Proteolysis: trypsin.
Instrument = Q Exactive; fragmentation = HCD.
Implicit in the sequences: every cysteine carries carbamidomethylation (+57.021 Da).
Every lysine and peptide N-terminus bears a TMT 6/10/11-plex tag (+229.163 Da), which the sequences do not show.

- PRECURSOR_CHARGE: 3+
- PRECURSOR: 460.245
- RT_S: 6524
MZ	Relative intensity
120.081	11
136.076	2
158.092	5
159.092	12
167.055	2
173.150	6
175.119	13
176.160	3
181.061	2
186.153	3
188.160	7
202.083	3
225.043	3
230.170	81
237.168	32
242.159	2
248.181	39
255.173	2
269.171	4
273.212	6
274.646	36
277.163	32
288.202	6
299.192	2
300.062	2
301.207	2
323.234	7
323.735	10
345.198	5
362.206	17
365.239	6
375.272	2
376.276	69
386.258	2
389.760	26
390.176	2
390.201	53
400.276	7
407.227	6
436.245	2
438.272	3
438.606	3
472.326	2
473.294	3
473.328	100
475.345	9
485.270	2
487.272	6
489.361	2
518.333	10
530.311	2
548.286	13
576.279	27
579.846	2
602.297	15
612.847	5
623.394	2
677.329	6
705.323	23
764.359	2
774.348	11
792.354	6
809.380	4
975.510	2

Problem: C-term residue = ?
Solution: Lysine [K].

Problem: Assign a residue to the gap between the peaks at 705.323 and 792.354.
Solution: Peak-to-peak difference 87.031; matches serine (S), residue mass 87.032.

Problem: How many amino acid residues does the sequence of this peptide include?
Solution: Its length is 7 residues.

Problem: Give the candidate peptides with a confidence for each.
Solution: CWESNPK, probability 0.98

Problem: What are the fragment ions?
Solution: 376.276 (y1); 473.328 (y2); 237.168 (y2++); 390.201 (b1); 576.279 (b2); 705.323 (b3); 792.354 (b4); 774.348 (b4-H2O); 362.206 (a1); 548.286 (a2); 677.329 (a3); 764.359 (a4); 202.083 (int SN); 159.092 (W immonium); 230.170 (tag ion)